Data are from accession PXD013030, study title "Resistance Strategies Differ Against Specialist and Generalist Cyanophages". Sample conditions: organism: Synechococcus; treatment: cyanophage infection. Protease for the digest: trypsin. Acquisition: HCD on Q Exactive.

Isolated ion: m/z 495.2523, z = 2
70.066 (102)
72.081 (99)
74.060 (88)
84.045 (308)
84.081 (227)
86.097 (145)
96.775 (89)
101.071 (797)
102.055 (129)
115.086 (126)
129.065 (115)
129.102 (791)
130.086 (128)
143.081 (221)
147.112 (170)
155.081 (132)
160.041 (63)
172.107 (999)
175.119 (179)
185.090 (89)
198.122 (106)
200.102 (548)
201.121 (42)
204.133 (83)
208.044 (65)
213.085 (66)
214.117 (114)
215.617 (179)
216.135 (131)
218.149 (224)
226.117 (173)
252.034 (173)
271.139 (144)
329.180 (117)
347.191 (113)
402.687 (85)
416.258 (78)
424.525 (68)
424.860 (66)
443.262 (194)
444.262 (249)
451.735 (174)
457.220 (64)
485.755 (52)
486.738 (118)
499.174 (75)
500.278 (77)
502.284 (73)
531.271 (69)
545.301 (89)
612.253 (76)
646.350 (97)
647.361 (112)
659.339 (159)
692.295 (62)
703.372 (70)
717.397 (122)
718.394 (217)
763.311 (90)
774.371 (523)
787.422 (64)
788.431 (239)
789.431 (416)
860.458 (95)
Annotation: 175.12 is y1; 416.26 is y3; 545.30 is y4; 659.34 is y5; 774.37 is y6; 451.74 is y7^2; 216.14 is b2; 198.12 is b2-H2O; 486.74 is parent-NH3^2; 84.05 is immonium E-H2O; 84.08 is immonium K-NH3; 86.10 is immonium L/I; 101.07 is immonium Q; 102.06 is immonium E
Proposed sequence: SKDNELQR
Probability: 0.99
Modified residues: none | Elemental formula: C39H68N14O16 | Mass error: -3.8 ppm | Share of listed intensity explained: 28% | Bond coverage: 6 of 7 | Specificity: one end was not made by the enzyme | Stretches of unproven order: L6-Q7